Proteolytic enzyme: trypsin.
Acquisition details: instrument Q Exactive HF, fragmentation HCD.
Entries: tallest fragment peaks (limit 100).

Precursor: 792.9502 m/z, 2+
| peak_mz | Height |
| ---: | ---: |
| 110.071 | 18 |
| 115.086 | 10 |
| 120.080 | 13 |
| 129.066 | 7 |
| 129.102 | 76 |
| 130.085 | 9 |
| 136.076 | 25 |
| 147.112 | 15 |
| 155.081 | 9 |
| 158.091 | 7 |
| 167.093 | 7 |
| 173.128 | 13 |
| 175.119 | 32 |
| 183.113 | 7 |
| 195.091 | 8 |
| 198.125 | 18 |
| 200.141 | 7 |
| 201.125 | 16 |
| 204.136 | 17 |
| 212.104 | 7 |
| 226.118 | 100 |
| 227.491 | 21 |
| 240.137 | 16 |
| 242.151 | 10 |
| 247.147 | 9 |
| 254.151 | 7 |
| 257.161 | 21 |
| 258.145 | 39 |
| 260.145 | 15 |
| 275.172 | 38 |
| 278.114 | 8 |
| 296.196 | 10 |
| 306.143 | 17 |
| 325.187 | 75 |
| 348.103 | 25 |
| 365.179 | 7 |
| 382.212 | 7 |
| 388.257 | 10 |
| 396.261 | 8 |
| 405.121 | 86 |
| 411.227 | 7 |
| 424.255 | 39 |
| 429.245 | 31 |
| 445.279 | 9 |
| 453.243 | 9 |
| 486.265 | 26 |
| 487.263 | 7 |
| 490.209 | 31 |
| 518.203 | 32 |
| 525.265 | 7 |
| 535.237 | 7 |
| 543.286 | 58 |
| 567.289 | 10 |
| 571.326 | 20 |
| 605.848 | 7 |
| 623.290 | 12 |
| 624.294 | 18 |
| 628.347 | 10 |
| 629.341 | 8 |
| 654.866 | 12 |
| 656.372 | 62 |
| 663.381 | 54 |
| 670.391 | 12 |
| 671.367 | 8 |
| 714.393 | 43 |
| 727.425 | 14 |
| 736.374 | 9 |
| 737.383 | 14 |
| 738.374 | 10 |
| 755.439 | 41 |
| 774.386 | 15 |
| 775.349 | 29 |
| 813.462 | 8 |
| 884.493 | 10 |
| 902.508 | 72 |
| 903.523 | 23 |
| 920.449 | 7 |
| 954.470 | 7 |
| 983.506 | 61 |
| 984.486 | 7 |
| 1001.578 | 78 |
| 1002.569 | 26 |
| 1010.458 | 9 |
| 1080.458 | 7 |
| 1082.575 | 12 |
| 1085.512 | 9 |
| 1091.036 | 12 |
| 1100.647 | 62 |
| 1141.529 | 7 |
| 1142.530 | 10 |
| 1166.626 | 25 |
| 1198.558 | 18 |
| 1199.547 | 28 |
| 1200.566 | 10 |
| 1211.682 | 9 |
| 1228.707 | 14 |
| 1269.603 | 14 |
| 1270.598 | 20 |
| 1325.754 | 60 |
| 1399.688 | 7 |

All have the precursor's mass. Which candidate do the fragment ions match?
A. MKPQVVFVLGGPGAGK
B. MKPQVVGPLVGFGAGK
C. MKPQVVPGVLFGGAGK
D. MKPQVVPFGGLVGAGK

Option A, MKPQVVFVLGGPGAGK. In terms of matched b and y ions, the counts are 16 for A, 11 for B, 11 for C and 11 for D.

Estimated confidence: 0.99
Peak annotations: 147.11 y1; 204.14 y2; 275.17 y3; 429.25 y5; 486.27 y6; 543.29 y7; 656.37 y8; 755.44 y9; 902.51 y10; 1001.58 y11; 1100.65 y12; 1228.71 y13; 1325.75 y14; 663.38 y14(2+); 727.43 y15(2+); 260.15 b2; 129.10 y1-H2O; 130.09 y1-NH3; 257.16 y3-H2O; 258.15 y3-NH3; 1211.68 y13-NH3; 654.87 y14-NH3(2+); 567.29 b5-NH3; 212.10 int(GGP); 226.12 int(PGA); 325.19 int(PQV); 424.26 int(PQVV); 445.28 int(VVFV); 571.33 int(PQVVF); 670.39 int(PQVVFV); 120.08 immonium F
Likely also present: AAYNPGQAVPWNAVK, 2+, precursor 793.41. Ions: 306.14 b3; 714.39 y6; 813.46 y7; 884.49 y8; 1166.63 y11; 1269.60 b12